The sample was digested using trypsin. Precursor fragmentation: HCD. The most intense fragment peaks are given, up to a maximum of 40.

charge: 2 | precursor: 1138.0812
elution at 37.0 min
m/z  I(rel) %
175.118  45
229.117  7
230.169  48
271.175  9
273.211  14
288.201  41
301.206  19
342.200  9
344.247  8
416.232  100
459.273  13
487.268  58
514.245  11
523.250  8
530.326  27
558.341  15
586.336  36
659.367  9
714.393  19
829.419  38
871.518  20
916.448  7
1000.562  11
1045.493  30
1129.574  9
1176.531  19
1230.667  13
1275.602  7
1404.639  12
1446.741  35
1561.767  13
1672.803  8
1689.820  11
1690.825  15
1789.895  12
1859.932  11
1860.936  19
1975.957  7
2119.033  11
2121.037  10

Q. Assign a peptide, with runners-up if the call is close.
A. (+229.16)-ADAVQDSEMVELVELEIR [99%]

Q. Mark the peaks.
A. 416.23 b_2, 487.27 b_3, 230.17 cleaved tag, 175.12 y_1, 288.20 y_2, 829.42 b_6, 586.34 b_4, 1446.74 y_12, 1045.49 b_8, 530.33 y_4, 871.52 y_7, 301.21 b_1, 1176.53 b_9, 1860.94 y_16 isotope, 714.39 b_5, 1690.83 y_14 isotope, 558.34 a_4, 273.21 a_1, 1561.77 y_13, 459.27 a_3, 1230.67 y_10, 1404.64 b_11, 1689.82 y_14, 1859.93 y_16, 1000.56 y_8, 1129.57 precursor-NH3^2+, 342.20 int VEL, 271.18 y_2-NH3, 659.37 y_5, 1672.80 y_14-NH3, 1275.60 b_10, 229.12 int VE, 916.45 b_7